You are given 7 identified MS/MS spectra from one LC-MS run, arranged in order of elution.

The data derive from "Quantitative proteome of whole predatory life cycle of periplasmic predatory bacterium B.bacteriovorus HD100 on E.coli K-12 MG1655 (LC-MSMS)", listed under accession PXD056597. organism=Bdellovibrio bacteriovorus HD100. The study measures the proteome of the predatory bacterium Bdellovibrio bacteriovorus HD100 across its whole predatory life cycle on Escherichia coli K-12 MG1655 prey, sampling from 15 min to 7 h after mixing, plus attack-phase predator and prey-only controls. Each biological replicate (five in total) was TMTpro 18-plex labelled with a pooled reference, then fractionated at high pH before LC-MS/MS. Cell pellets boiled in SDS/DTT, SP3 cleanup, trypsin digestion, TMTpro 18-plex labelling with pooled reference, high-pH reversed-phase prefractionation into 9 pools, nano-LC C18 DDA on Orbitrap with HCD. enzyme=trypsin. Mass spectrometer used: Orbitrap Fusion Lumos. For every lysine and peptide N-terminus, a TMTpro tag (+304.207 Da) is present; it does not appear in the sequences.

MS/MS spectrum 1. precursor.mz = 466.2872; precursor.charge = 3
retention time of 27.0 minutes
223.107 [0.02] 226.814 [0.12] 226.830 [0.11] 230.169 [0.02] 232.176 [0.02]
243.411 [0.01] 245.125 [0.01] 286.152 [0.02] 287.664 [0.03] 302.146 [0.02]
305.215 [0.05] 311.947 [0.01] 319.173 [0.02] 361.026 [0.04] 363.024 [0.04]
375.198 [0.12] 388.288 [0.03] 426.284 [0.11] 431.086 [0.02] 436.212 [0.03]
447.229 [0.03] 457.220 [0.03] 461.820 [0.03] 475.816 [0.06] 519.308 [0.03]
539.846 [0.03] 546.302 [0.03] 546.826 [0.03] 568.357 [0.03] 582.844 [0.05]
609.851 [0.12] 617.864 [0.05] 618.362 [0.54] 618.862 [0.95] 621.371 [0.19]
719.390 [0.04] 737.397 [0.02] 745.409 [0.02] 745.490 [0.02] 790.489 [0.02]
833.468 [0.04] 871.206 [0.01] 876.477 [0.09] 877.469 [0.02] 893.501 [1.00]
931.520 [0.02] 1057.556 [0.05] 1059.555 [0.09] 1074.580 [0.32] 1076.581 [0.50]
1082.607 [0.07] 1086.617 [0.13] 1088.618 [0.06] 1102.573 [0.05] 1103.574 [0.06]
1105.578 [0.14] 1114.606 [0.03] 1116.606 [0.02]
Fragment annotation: y2-NH3 (245.125), y3-NH3 (302.146), intact tag (305.215), y3 (319.173), b2^2 (426.284), y4 (447.229), b3^2 (475.816), b4^2 (539.846), y5 (546.302), b5^2 (568.357)
Match: NKVQGSR
Estimated probability: 90%
Calculated mass: 1395.8443 Da | Share of listed intensity explained: 6%

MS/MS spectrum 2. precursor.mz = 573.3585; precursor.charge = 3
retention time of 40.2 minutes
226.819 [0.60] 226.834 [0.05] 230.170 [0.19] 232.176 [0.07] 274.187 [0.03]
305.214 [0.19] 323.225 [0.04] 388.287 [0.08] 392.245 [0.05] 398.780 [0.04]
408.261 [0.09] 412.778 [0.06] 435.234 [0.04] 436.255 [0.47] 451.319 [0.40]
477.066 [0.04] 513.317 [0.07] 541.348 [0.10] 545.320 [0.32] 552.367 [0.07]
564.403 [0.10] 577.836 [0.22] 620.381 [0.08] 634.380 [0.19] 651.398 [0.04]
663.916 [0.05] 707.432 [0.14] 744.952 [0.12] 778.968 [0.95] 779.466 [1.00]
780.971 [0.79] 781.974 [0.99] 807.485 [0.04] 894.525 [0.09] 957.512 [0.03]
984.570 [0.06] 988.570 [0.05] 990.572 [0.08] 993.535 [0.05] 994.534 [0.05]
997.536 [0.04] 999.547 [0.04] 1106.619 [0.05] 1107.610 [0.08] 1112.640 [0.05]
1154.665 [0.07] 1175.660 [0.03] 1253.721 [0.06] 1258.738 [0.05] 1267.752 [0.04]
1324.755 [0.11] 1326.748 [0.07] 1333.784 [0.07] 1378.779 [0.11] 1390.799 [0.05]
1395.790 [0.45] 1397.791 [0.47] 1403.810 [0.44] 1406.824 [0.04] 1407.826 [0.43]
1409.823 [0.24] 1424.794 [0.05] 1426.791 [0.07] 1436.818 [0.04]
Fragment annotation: intact tag (305.214), b1 (392.245), b2^2 (412.778), y1 (451.319), b4^2 (513.317), y2 (564.403), b5^2 (577.836), b6^2 (634.380), y6^2 (663.916), y4 (807.485), y5 (894.525), b5 (1154.665), b6 (1267.752)
Match: SKSNEIK
Estimated probability: 90%
Calculated mass: 1717.0556 Da | Share of listed intensity explained: 14%

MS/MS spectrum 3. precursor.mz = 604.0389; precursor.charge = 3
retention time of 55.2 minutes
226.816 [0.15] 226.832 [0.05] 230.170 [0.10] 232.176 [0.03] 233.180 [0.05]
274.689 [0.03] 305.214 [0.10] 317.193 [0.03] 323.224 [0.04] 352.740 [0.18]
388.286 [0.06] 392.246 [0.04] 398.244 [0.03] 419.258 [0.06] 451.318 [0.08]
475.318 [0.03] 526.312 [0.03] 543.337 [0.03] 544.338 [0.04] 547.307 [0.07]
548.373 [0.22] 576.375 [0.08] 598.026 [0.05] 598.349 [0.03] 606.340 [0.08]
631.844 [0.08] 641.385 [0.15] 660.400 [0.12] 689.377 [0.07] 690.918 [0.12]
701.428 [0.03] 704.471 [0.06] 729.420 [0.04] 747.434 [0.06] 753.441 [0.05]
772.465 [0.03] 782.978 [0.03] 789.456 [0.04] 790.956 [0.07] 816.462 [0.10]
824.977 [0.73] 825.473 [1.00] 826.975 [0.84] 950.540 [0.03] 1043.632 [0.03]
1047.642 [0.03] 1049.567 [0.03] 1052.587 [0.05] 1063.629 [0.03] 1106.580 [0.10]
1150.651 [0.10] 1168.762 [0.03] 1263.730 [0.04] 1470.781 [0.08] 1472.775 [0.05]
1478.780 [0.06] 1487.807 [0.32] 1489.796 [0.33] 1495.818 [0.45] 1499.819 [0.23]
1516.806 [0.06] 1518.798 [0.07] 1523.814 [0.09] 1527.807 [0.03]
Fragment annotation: intact tag (305.214), y3 (317.193), b1 (392.246), b3 (606.340), b7^2 (641.385), y10^2 (660.400), b8^2 (690.918), y7 (701.428), y8 (772.465), b10^2 (782.978)
Match: SVDKATAVIAAR
Estimated probability: 90%
Calculated mass: 1809.0969 Da | Share of listed intensity explained: 10%
Further peaks fit a co-eluting peptide: NQLSLMDRPK/3 at m/z 604.02, with y1 (451.318), y2 (548.373), y3 (704.471), b4 (747.434), y5 (950.540), y6 (1063.629), b7 (1106.580), y7 (1150.651), y8 (1263.730)

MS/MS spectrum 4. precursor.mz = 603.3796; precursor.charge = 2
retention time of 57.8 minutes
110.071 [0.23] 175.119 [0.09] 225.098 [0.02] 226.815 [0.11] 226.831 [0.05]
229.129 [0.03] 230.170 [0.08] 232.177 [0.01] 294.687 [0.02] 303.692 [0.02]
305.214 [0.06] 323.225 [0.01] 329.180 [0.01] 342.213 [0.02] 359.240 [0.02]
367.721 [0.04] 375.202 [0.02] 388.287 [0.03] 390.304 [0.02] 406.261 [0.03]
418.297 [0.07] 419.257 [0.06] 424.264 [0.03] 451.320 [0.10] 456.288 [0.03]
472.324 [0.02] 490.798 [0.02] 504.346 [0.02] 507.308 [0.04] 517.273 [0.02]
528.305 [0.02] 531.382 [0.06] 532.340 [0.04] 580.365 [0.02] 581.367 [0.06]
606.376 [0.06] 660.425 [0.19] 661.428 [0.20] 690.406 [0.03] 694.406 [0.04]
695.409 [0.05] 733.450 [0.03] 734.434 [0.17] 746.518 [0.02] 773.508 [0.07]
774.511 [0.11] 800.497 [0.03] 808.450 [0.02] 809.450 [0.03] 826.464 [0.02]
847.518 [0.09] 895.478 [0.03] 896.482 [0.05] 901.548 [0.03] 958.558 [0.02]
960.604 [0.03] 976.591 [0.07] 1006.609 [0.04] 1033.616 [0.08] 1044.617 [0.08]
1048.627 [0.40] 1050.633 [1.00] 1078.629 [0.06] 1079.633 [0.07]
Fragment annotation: y1 (175.119), y2-NH3 (229.129), intact tag (305.214), y3-NH3 (342.213), y3 (359.240), b1 (406.261), y4 (472.324), b2 (507.308), b3 (606.376), b4 (734.434), y7 (800.497), b5 (847.518), b6 (960.604)
Match: TTVQLLAR
Estimated probability: 90%
Calculated mass: 1204.7464 Da | Share of listed intensity explained: 15%

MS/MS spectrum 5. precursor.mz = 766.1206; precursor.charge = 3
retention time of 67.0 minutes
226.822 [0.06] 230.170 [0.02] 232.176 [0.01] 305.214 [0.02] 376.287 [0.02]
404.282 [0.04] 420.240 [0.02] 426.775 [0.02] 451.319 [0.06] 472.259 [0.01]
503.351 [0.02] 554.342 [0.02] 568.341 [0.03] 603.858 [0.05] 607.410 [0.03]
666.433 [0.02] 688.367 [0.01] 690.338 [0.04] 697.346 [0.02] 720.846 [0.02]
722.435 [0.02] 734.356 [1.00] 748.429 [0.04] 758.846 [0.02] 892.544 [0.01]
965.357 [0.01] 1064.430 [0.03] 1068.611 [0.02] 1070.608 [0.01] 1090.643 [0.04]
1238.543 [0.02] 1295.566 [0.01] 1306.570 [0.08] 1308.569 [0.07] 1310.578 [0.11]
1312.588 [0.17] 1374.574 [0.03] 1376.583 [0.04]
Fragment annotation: intact tag (305.214), b1 (420.240), b2^2 (426.775), y1 (451.319), b4^2 (568.341), b5^2 (603.858), y3 (607.410), y4 (722.435), y6 (892.544), y8 (1090.643)
Match: DKPWAPTGIDGVK
Estimated probability: 90%
Calculated mass: 2295.3409 Da | Share of listed intensity explained: 13%

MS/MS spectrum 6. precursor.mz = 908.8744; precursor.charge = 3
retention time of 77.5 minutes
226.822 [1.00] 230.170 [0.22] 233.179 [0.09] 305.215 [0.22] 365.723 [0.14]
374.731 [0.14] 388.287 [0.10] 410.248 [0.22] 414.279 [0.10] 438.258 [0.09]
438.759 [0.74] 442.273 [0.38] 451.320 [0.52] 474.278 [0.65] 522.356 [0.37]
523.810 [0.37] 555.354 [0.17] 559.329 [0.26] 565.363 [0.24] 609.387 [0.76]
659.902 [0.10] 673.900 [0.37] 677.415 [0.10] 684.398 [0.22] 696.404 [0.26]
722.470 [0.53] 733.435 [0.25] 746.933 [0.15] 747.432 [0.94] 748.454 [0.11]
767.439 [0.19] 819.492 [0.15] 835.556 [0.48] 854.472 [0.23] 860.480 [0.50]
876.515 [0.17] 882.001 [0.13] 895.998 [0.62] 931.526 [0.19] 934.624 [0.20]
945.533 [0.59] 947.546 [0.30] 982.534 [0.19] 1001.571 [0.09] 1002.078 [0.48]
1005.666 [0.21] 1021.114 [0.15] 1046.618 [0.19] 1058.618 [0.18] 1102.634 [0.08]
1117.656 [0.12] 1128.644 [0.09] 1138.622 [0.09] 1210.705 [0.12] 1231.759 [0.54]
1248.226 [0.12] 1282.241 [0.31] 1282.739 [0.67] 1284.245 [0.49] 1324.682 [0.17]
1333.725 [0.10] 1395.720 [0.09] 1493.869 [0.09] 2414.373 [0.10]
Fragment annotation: intact tag (305.215), a1 (414.279), b1 (442.273), y1 (451.320), y2 (522.356), b2 (555.354), y3 (609.387), b6^2 (673.900), b3 (684.398), y4 (722.470), b7^2 (747.432), b4-H2O (767.439), y5 (835.556), b9^2 (860.480), b10^2 (895.998), y6 (934.624), b11^2 (945.533), b12^2 (1002.078), y7 (1005.666), y13^2 (1021.114), b13^2 (1058.618), b15-H2O^2 (1128.644), y9 (1231.759), b7 (1493.869)
Match: HLETEKFPEAVLLSAK
Estimated probability: 99%
Calculated mass: 2723.6043 Da | Share of listed intensity explained: 49%

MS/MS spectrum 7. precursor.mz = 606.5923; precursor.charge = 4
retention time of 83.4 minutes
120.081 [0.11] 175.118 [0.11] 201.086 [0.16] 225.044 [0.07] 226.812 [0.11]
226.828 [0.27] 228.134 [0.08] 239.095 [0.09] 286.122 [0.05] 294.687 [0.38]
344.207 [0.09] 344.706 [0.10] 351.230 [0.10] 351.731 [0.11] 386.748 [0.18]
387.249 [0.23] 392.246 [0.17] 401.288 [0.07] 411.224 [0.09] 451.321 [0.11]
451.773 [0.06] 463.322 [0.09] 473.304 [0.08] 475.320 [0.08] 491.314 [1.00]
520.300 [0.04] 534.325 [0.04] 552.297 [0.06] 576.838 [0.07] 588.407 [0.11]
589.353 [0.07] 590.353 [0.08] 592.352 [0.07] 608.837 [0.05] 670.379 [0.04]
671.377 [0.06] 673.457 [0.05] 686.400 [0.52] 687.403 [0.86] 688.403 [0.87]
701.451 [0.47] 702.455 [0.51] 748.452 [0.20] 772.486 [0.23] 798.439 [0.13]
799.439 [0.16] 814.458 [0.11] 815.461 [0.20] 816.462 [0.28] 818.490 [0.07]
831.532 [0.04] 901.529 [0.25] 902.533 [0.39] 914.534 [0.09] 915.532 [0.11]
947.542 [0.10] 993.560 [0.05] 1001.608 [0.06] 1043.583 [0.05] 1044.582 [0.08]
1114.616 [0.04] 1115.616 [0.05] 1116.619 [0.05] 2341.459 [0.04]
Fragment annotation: immonium F (120.081), y1 (451.321), b2 (475.320), y7-CH4SO^2 (520.300), y7^2 (552.297), y8-CH4SO^2 (576.838), b3 (588.407), y8^2 (608.837), y4 (748.452), b5 (818.490), b6 (947.542)
Match: LGLTEEFILAM[Oxidation]HPEAK
Estimated probability: 90%
Calculated mass: 2422.3427 Da | Share of listed intensity explained: 9%
Further peaks fit a co-eluting peptide: SVPLAEVQPGMLLR/3 at m/z 605.36, with y1 (175.118), y3 (401.288), b2 (491.314), y5 (589.353), y6 (686.400), b4 (701.451), b5 (772.486), y7 (814.458), b6 (901.529)